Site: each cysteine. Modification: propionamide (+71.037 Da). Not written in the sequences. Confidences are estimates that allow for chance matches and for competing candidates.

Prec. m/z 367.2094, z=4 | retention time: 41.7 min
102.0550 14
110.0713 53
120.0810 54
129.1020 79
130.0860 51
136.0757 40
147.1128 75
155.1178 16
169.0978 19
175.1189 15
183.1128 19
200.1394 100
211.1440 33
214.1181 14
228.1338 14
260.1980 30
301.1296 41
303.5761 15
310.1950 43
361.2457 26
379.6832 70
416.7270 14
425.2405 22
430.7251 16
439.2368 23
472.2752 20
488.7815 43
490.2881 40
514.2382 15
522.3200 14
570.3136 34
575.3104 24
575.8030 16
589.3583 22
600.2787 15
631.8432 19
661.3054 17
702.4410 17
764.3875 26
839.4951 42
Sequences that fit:
- VNLYHHLVETLK: firm, 99%
Error: -0.3 ppm
Species: Bos taurus
Order not fixed by the main ion series: V1-N2, Y4-H5
Annotated peaks: 102.06 is imm E, 110.07 is imm H, 129.10 is y1-H2O, 130.09 is y1-NH3, 136.08 is imm Y, 147.11 is y1, 200.14 is internal-NL-CO, 214.12 is b2, 228.13 is internal-NL, 260.20 is y2, 301.13 is internal-YH, 361.25 is y3, 430.73 is b7-NH3++, 439.24 is b7++, 472.28 is y4-H2O, 488.78 is b8++, 490.29 is y4, 570.31 is y9++, 589.36 is y5, 702.44 is y6, 764.39 is b6, 839.50 is y7

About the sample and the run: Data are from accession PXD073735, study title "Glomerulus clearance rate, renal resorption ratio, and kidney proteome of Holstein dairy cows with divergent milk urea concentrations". The sample derives from Bos taurus. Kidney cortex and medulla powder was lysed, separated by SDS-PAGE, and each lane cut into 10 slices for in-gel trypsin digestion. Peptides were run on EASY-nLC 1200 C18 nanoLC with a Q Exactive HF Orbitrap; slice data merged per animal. Conditions of this sample: strain: German Holstein; material: kidney cortex and medulla; medium: total mixed ration, 15% crude protein. The digest was prepared with trypsin. Instrument = Q Exactive HF.